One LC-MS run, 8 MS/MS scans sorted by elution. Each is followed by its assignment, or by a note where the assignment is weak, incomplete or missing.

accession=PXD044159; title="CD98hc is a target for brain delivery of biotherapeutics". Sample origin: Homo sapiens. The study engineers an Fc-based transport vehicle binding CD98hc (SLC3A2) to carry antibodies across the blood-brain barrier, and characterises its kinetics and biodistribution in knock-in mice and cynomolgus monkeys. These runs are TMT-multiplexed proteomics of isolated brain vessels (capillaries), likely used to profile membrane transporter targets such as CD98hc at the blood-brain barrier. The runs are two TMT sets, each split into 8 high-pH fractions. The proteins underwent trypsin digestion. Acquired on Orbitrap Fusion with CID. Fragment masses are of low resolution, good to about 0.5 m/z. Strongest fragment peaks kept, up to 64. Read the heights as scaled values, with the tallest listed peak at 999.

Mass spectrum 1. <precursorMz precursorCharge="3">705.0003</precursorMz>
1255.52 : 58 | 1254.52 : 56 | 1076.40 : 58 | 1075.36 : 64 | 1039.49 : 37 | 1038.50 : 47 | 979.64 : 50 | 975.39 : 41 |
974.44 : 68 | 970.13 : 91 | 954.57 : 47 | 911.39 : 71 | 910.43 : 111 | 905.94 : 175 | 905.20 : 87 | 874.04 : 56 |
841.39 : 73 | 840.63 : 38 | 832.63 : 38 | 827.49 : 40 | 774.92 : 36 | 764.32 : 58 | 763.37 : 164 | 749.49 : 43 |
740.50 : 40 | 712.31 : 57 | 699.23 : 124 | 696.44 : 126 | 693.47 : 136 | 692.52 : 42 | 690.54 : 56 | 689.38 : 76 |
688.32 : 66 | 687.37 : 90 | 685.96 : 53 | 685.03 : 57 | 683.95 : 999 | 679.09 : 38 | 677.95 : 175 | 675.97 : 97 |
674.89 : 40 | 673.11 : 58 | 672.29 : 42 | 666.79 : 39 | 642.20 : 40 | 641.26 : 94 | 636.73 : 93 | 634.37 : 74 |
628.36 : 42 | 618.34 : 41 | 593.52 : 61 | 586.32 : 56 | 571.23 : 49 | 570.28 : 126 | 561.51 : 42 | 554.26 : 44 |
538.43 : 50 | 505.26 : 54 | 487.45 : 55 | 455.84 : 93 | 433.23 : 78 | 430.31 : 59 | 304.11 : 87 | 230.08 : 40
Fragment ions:
y2: 304.11
y3: 433.23
y5: 641.26
y6: 712.31
y7 2+: 430.31
y8: 974.44
y9: 1075.36
y9 2+: 538.43
y11 2+: 675.97
y12 2+: 740.50
b2: 505.26
b3: 634.37
b4: 763.37
b5: 910.43
b5 2+: 455.84
b6: 1038.50
b8: 1254.52
b13 2+: 905.20
b14 2+: 970.13
y4 or b7 2+: 570.28
p-H2O 3+: 699.23
y5 iso1: 642.20
b4 iso1: 764.32
b5 iso1: 911.39
y8 iso1: 975.39
b6 iso1: 1039.49
Ranking:
- K[+229.1629]FEEFQTDM[+15.9949]AAHEER (confidence 0.90)
- [+229.1629]-KFEEFQTDM[+15.9949]AAHEER (confidence 0.05)
The fragments leave the site open.
Error: +0.3 ppm
Residues whose order the peaks leave open: K1-F2, A11-H12

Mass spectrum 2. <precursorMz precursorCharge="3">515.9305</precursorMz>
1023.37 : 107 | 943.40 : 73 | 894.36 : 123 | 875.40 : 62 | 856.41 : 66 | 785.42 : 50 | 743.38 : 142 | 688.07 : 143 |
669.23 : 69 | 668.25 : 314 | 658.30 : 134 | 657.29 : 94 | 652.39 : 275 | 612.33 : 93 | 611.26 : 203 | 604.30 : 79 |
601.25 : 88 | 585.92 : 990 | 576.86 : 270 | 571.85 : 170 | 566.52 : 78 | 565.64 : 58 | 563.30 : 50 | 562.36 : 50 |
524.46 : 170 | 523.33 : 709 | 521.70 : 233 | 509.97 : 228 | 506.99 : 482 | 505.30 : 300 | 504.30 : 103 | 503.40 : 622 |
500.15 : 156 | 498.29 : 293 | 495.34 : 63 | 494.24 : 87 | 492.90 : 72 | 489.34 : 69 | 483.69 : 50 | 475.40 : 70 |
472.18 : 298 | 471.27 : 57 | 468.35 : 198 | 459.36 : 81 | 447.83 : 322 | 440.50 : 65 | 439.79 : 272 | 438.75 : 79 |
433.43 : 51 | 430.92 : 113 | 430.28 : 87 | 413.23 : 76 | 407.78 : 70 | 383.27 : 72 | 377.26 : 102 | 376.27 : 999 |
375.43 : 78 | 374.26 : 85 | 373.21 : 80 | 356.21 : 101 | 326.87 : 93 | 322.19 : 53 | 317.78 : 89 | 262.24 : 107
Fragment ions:
y1: 376.27
y2: 523.33
y2 2+: 262.24
y3: 652.39
y3 2+: 326.87
y5 2+: 439.79
y6 2+: 468.35
y9 2+: 604.30
b5: 498.29
b6: 611.26
b7: 668.25
b8 2+: 383.27
b9: 894.36
b9 2+: 447.83
b10: 1023.37
b11 2+: 585.92
y2-H2O: 505.30
y6-H2O 2+: 459.36
b3-H2O: 322.19
b8-H2O 2+: 374.26
b9-H2O 2+: 438.75
b10-H2O 2+: 503.40
b11-H2O 2+: 576.86
p-H2O 3+: 509.97
y1 iso1: 377.26
y2 iso1: 524.46
b6 iso1: 612.33
b7 iso1: 669.23
Ranking:
- DHSGTLGPEEFK[+229.1629] (confidence 0.99)
Error: +1.5 ppm
Residues whose order the peaks leave open: D1-S3, G4-T5

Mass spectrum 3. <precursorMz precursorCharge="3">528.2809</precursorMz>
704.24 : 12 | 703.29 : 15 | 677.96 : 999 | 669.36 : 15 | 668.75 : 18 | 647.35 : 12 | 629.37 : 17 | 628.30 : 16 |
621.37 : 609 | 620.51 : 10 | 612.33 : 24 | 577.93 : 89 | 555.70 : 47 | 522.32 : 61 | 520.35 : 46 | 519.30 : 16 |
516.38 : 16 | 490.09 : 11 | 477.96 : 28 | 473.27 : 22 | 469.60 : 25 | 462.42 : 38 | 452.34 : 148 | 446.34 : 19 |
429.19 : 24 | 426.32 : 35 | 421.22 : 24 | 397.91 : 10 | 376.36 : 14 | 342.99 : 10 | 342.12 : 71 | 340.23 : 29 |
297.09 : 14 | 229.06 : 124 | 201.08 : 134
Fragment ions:
y3 2+: 340.23
y5 2+: 426.32
y6 2+: 469.60
y7 2+: 520.35
y8 2+: 577.93
y9 2+: 621.37
y10 2+: 677.96
y10 3+: 452.34
b2: 229.06
b3: 342.12
b4: 429.19
y9-H2O 2+: 612.33
a2: 201.08
p-H2O 3+: 522.32
Ranking:
- DIISDTSGDFRK[+229.1629] (confidence 0.99)
Error: +0.5 ppm
Residues whose order the peaks leave open: D1-I2, G8-D9, F10-K12

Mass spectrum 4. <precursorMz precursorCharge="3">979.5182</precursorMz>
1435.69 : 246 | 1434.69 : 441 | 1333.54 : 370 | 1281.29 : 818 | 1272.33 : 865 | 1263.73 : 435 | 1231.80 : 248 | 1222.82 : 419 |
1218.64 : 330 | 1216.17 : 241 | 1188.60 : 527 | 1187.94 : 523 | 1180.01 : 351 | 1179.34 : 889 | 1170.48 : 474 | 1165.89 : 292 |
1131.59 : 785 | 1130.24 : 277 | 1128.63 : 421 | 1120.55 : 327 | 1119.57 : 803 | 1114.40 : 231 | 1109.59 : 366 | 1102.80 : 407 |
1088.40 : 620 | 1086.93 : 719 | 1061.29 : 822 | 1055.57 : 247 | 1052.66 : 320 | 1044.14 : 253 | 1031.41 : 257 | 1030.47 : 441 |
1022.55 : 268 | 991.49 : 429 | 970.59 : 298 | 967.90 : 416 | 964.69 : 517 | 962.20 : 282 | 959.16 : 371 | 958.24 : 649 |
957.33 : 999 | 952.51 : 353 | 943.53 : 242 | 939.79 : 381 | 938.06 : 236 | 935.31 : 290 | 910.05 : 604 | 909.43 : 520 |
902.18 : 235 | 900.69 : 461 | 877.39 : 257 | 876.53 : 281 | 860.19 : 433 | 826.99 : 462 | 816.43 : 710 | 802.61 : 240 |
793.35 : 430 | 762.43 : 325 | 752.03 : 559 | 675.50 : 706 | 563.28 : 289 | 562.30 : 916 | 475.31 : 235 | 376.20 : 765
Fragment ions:
y1: 376.20
y2: 475.31
y3: 562.30
y4: 675.50
y5: 762.43
y6: 876.53
y7: 991.49
y8: 1119.57
y9: 1218.64
y10: 1333.54
y11: 1434.69
y17 2+: 1061.29
y18 3+: 826.99
b5: 816.43
b8: 1128.63
b11 2+: 752.03
b12 2+: 802.61
b13 2+: 860.19
b14 2+: 909.43
b17 2+: 1088.40
b18 2+: 1131.59
b19 2+: 1187.94
b20 2+: 1231.80
b21 2+: 1281.29
y3 iso1: 563.28
y8 iso1: 1120.55
y11 iso1: 1435.69
Ranking:
- TEIDK[+229.1629]PSQM[+15.9949]QVTDVQDNSISVK[+229.1629] (confidence 0.85)
- TEIDK[+229.1629]P[+15.9949]SQMQVTDVQDNSISVK[+229.1629] (confidence 0.15)
The fragments leave the site open.
Error: +3.9 ppm
Residues whose order the peaks leave open: T1-D4, P6-Q8, M9-V11

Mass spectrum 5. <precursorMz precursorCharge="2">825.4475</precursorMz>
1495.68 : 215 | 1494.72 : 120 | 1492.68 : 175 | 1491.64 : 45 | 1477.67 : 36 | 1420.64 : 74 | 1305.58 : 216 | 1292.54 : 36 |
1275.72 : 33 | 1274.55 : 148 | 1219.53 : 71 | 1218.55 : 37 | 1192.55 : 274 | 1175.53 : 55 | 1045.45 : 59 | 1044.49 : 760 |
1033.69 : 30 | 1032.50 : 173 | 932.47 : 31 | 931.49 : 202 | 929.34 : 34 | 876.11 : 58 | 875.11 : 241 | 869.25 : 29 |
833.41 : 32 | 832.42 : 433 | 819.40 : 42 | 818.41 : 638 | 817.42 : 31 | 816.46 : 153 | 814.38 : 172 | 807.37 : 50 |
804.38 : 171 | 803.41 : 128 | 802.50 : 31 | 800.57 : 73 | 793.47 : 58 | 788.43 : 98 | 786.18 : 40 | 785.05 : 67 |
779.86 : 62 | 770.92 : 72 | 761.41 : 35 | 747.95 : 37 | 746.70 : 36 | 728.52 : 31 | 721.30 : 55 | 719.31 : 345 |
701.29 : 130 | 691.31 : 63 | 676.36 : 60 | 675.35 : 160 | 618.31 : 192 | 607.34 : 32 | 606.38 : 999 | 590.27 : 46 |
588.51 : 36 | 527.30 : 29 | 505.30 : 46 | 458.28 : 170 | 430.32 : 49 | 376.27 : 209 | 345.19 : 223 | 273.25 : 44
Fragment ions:
y1: 376.27
y2: 505.30
y3: 606.38
y4: 721.30
y5: 818.41
y6: 931.49
y7: 1032.50
y8: 1192.55
y9: 1305.58
b1: 345.19
b2: 458.28
b3: 618.31
b4: 719.31
b5: 832.42
b6: 929.34
b7: 1044.49
b9: 1274.55
y8-NH3: 1175.53
b4-H2O: 701.29
b5-H2O: 814.38
a2: 430.32
a3: 590.27
a4: 691.31
a5: 804.38
p-H2O 2+: 816.46
y3 iso1: 607.34
y5 iso1: 819.40
b5 iso1: 833.41
y6 iso1: 932.47
y7 iso1: 1033.69
b7 iso1: 1045.45
b9 iso1: 1275.72
Ranking:
- [+229.1629]-DIC[+57.0215]TLPDTEK[+229.1629] (confidence 0.99)
Error: +3.4 ppm
Residues whose order the peaks leave open: none

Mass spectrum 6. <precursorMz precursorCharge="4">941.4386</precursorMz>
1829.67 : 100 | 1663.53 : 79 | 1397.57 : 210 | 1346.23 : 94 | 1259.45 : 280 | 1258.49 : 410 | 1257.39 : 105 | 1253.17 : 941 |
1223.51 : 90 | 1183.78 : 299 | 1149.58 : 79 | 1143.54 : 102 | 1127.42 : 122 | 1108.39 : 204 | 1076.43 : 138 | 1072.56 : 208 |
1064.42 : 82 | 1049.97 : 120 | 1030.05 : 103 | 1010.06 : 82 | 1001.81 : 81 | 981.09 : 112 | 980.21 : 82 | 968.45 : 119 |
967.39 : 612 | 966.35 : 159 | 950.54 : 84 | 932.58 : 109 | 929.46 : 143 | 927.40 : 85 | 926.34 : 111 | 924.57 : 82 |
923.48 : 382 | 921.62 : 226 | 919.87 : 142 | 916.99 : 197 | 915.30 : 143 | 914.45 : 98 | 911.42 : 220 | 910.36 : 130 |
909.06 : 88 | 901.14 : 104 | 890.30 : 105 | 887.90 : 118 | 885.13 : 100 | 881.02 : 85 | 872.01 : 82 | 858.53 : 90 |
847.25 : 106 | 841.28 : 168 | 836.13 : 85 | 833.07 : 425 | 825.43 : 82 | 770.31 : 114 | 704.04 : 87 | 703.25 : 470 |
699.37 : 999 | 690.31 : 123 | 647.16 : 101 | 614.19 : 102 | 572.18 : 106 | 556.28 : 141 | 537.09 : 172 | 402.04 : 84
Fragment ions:
y6: 647.16
y8: 847.25
y12 2+: 614.19
y14: 1397.57
y14 2+: 699.37
y17 2+: 833.07
y18 2+: 890.30
y20 2+: 967.39
y26 2+: 1253.17
y28 2+: 1346.23
b2: 402.04
b4: 556.28
b5: 703.25
b9: 1072.56
b11: 1258.49
b17: 1829.67
b20 2+: 1049.97
b22 2+: 1127.42
b23 2+: 1183.78
y5-H2O: 572.18
b8-H2O: 926.34
b8-H2O iso1: 927.40
b11 iso1: 1259.45
Ranking:
- [+229.1629]-GDPGFP[+15.9949]GAQGEP[+15.9949]GSQGEPGDPGLP[+15.9949]GPP[+15.9949]GLSIGDGDQR (confidence 0.35)
- something unlisted (confidence 0.65)

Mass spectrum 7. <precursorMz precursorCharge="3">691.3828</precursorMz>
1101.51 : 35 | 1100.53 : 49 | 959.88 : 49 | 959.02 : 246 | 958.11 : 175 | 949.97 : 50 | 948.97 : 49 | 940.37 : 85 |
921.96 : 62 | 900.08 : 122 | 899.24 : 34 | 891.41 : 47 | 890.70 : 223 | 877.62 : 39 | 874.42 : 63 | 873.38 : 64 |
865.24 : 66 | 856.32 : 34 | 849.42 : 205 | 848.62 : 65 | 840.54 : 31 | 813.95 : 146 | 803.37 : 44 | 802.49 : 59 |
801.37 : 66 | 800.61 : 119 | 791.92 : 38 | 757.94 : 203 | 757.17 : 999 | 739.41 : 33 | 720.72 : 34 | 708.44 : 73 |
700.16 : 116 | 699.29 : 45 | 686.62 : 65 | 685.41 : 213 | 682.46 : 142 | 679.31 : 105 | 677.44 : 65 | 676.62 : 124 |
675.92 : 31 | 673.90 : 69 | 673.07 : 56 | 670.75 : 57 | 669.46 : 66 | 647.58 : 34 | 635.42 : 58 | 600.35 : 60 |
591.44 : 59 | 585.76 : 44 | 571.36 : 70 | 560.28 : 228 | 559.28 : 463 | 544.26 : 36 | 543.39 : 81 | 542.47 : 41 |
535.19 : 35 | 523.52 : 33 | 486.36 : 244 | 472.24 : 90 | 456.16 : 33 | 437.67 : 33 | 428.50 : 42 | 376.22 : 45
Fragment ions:
y5: 559.28
y8: 873.38
y10: 1100.53
y14 2+: 800.61
b2: 472.24
b3: 571.36
b4: 700.16
b6 2+: 486.36
b9 2+: 635.42
b10 2+: 699.29
b11 2+: 757.17
b13 2+: 849.42
b15 2+: 948.97
b4-H2O: 682.46
b14-H2O 2+: 890.70
b7 2+ or a3: 543.39
b15-H2O 2+ or b15-NH3 2+: 940.37
y5 iso1: 560.28
y10 iso1: 1101.51
Ranking:
- [+229.1629]-LEVERDNLAQDLATVR selected as M+1 (confidence 0.75)
- [+229.1629]-LEVERDNLAQ[+0.9840]DLATVR (confidence 0.10)
- something unlisted (confidence 0.15)

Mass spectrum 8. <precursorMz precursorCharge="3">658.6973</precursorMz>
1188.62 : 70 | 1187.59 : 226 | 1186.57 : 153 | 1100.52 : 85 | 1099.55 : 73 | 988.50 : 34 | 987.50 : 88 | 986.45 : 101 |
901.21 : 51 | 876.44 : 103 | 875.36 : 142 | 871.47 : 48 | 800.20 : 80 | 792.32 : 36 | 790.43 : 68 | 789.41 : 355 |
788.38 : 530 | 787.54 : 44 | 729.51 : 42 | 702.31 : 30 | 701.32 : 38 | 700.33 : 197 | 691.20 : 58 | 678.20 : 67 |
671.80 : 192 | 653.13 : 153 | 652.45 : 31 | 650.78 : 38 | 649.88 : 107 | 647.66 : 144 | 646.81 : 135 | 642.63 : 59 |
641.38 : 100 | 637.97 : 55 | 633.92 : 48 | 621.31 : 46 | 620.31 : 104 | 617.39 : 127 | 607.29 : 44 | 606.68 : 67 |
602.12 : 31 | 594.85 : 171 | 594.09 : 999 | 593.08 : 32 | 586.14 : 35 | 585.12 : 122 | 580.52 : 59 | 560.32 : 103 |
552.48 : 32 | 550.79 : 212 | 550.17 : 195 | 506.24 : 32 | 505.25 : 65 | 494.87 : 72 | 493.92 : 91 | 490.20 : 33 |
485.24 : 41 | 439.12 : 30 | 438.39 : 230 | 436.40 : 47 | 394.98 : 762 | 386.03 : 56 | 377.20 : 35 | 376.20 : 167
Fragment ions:
y1: 376.20
y2: 505.25
y3: 620.31
y5: 788.38
y5 2+: 394.98
y6: 875.36
y6 2+: 438.39
b3: 485.24
b7: 871.47
b8: 986.45
b8 2+: 493.92
b9: 1099.55
b9 2+: 550.79
b10: 1186.57
b10 2+: 594.09
y1 iso1: 377.20
y3 iso1: 621.31
y6 iso1: 876.44
Ranking:
- [+229.1629]-GVVTN[+0.9840]GLDLSPADEK[+229.1629] (confidence 0.90)
Error: -1.1 ppm
Residues whose order the peaks leave open: G1-V3, T4-L7, P11-A12